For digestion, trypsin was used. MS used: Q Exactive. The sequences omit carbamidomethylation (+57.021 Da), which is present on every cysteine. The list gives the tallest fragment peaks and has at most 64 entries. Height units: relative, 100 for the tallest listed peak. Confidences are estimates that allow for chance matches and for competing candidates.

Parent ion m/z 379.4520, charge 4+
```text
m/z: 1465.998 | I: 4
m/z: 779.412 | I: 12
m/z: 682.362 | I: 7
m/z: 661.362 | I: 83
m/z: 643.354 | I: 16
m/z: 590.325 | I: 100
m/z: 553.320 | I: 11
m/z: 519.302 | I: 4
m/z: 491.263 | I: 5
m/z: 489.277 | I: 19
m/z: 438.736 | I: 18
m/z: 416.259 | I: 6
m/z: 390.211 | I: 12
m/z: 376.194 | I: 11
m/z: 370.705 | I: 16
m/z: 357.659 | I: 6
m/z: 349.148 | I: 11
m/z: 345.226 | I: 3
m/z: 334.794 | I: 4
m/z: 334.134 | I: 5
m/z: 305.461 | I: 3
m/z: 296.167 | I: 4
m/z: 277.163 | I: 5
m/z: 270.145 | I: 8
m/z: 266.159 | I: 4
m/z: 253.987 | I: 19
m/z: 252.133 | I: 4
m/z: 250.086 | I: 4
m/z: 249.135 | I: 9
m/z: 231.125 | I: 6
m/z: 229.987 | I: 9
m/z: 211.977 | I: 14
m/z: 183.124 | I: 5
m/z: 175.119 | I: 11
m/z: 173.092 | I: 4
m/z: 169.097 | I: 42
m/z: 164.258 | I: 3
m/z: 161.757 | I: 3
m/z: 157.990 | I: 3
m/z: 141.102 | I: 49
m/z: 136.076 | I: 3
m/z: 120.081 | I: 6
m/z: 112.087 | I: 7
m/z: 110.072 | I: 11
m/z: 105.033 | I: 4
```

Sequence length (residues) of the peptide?
12 amino acid residues.

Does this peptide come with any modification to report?
Negative.

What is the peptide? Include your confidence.
KHLEMPPEHQLR
Assignment confidence: 99%

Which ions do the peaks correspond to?
y7++ at 438.736, y6++ at 390.211, y6 at 779.412, y1 at 175.119, immonium H at 110.072, y4 at 553.320, b2-NH3 at 249.135, immonium R-NH3 at 112.087, y5 at 682.362, y3 at 416.259, b4-NH3 at 491.263, y4++ at 277.163, b2 at 266.159

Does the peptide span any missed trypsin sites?
The enzyme failed to cut after K1, giving a count of 1.